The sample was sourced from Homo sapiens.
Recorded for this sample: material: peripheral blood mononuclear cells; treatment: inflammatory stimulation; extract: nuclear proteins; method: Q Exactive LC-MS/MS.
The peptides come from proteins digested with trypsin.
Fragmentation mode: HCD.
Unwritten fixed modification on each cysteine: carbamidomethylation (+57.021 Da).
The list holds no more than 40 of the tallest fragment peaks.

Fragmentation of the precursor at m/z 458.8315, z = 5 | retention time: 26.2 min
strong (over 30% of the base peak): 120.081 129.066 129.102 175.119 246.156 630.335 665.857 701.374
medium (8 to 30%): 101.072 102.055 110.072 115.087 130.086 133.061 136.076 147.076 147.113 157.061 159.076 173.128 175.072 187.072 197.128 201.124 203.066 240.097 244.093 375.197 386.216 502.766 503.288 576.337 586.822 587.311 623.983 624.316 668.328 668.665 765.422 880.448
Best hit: LSSDQN(+0.98)DKAASAAREELKEAR
Confidence in the match: 0.90
Other contenders: LSSDQ(+0.98)NDKAASAAREELKEAR (prob. 0.05)
These differ only in where the modification sits.
Elemental formula: C92H156N30O38 | Explained intensity: 45% | Bonds covered: 12 of 20 | From protein: Lamin-B2 (LMNB2, Q03252) | Location: 291-311 | Species: Homo sapiens | Measured neutral mass: 2289.121 Da
Annotated peaks (first sequence):
101.072 Imm-Q
102.055 Imm-E
173.128 a2
175.119 y1
201.124 b2
246.156 y2
375.197 y3
386.216 int. SAAR
503.288 y4
586.822 y10^2
630.335 y11^2
665.857 y12^2
668.328 y18^3
668.665 y18^3 13C
701.374 y13^2
765.422 y14^2
880.448 y16^2